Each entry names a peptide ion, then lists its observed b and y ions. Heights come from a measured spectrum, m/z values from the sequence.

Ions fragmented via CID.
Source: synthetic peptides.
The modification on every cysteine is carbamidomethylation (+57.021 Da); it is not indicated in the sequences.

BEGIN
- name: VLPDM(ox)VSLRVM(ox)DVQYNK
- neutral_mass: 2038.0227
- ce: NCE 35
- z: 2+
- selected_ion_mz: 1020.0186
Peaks
• picco 424.219 int. 170 <y3>
• picco 425.239 int. 20 <b4>
• picco 506.742 int. 10 <y8^2+>
• picco 552.278 int. 170 <y4>
• picco 572.275 int. 20 <b5>
• picco 637.336 int. 40 <b11^2+>
• picco 641.335 int. 20 <y10^2+>
• picco 651.346 int. 929 <y5>
• picco 671.343 int. 30 <b6>
• picco 684.851 int. 10 <y11^2+>
• picco 694.849 int. 20 <b12^2+>
• picco 734.385 int. 30 <y12^2+>
• picco 744.383 int. 100 <b13^2+>
• picco 758.375 int. 30 <b7>
• picco 766.373 int. 130 <y6>
• picco 808.413 int. 330 <b14^2+>
• picco 865.416 int. 50 <y14^2+>
• picco 871.459 int. 40 <b8>
• picco 889.944 int. 110 <b15^2+>
• picco 913.942 int. 999 <y15^2+>
• picco 946.966 int. 130 <b16^2+>
• picco 970.484 int. 180 <y16^2+>
• picco 1012.477 int. 60 <y8>
• picco 1027.560 int. 50 <b9>
• picco 1126.629 int. 130 <b10>
• picco 1168.578 int. 80 <y9>
• picco 1273.664 int. 150 <b11>
• picco 1281.662 int. 60 <y10>
• picco 1368.694 int. 120 <y11>
• picco 1388.691 int. 879 <b12>
• picco 1467.762 int. 30 <y12>
• picco 1487.760 int. 370 <b13>
• picco 1614.798 int. 20 <y13>
• picco 1615.818 int. 220 <b14>
• picco 1729.825 int. 10 <y14>
• picco 1778.882 int. 140 <b15>
• picco 1892.924 int. 50 <b16>
END

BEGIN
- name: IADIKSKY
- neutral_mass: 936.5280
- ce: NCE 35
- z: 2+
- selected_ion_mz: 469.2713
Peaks
• picco 182.081 int. 470 <y1>
• picco 185.128 int. 240 <b2>
• picco 300.155 int. 270 <b3>
• picco 310.176 int. 999 <y2>
• picco 319.697 int. 90 <y5^2+>
• picco 377.211 int. 480 <y6^2+>
• picco 378.734 int. 170 <b7^2+>
• picco 397.208 int. 120 <y3>
• picco 413.239 int. 639 <b4>
• picco 525.303 int. 250 <y4>
• picco 541.334 int. 30 <b5>
• picco 628.366 int. 110 <b6>
• picco 638.387 int. 270 <y5>
• picco 753.414 int. 759 <y6>
• picco 756.461 int. 320 <b7>
• picco 824.451 int. 290 <y7>
END

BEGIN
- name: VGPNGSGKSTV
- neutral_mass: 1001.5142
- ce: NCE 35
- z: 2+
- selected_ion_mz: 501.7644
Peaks
• picco 219.134 int. 20 <y2>
• picco 306.166 int. 10 <y3>
• picco 368.193 int. 30 <b4>
• picco 423.719 int. 999 <y9^2+>
• picco 425.214 int. 100 <b5>
• picco 434.261 int. 170 <y4>
• picco 443.225 int. 160 <b10^2+>
• picco 452.230 int. 240 <y10^2+>
• picco 491.282 int. 50 <y5>
• picco 578.314 int. 50 <y6>
• picco 635.336 int. 90 <y7>
• picco 697.363 int. 40 <b8>
• picco 749.379 int. 20 <y8>
• picco 784.395 int. 30 <b9>
• picco 846.432 int. 20 <y9>
• picco 885.442 int. 40 <b10>
• picco 903.453 int. 30 <y10>
END

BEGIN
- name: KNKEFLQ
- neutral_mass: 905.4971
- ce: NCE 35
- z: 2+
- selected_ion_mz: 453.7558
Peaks
• picco 147.076 int. 350 <y1>
• picco 243.145 int. 110 <b2>
• picco 250.645 int. 10 <b4^2+>
• picco 260.160 int. 130 <y2>
• picco 371.240 int. 140 <b3>
• picco 380.721 int. 240 <b6^2+>
• picco 389.708 int. 200 <y6^2+>
• picco 407.229 int. 110 <y3>
• picco 500.283 int. 150 <b4>
• picco 536.271 int. 100 <y4>
• picco 647.351 int. 140 <b5>
• picco 664.366 int. 160 <y5>
• picco 760.435 int. 999 <b6>
• picco 778.409 int. 989 <y6>
END

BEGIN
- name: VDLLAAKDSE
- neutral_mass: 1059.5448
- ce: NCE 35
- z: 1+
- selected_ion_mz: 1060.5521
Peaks
• picco 441.271 int. 20 <b4>
• picco 478.214 int. 220 <y4>
• picco 512.308 int. 160 <b5>
• picco 549.251 int. 360 <y5>
• picco 583.345 int. 340 <b6>
• picco 620.289 int. 240 <y6>
• picco 711.440 int. 110 <b7>
• picco 733.373 int. 90 <y7>
• picco 826.467 int. 999 <b8>
• picco 846.457 int. 789 <y8>
• picco 913.499 int. 589 <b9>
• picco 961.484 int. 40 <y9>
END

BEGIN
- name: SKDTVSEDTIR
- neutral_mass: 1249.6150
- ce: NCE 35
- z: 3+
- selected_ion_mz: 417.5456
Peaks
• picco 175.119 int. 110 <y1>
• picco 195.129 int. 20 <y3^2+>
• picco 216.134 int. 80 <b2>
• picco 252.642 int. 519 <y4^2+>
• picco 266.142 int. 190 <b5^2+>
• picco 288.203 int. 160 <y2>
• picco 309.658 int. 200 <b6^2+>
• picco 317.164 int. 130 <y5^2+>
• picco 331.161 int. 70 <b3>
• picco 360.680 int. 999 <y6^2+>
• picco 374.180 int. 360 <b7^2+>
• picco 389.251 int. 350 <y3>
• picco 410.214 int. 60 <y7^2+>
• picco 431.693 int. 110 <b8^2+>
• picco 432.209 int. 150 <b4>
• picco 460.738 int. 40 <y8^2+>
• picco 482.217 int. 120 <b9^2+>
• picco 504.278 int. 579 <y4>
• picco 518.251 int. 130 <y9^2+>
• picco 531.277 int. 659 <b5>
• picco 538.759 int. 90 <b10^2+>
• picco 582.299 int. 30 <y10^2+>
• picco 618.309 int. 280 <b6>
• picco 633.320 int. 180 <y5>
• picco 720.352 int. 310 <y6>
• picco 747.352 int. 30 <b7>
END

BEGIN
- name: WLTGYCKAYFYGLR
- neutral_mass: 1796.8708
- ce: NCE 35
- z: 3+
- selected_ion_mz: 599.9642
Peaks
• picco 254.648 int. 80 <y4^2+>
• picco 300.171 int. 90 <b2>
• picco 328.182 int. 10 <y5^2+>
• picco 345.224 int. 60 <y3>
• picco 401.218 int. 30 <b3>
• picco 409.713 int. 10 <y6^2+>
• picco 490.737 int. 20 <b8^2+>
• picco 508.288 int. 100 <y4>
• picco 509.279 int. 40 <y8^2+>
• picco 572.268 int. 70 <b9^2+>
• picco 589.295 int. 150 <y9^2+>
• picco 645.802 int. 30 <b10^2+>
• picco 655.356 int. 110 <y5>
• picco 670.826 int. 40 <y10^2+>
• picco 699.337 int. 150 <y11^2+>
• picco 727.334 int. 20 <b11^2+>
• picco 749.861 int. 999 <y12^2+>
• picco 806.403 int. 80 <y13^2+>
• picco 818.420 int. 40 <y6>
• picco 889.457 int. 10 <y7>
END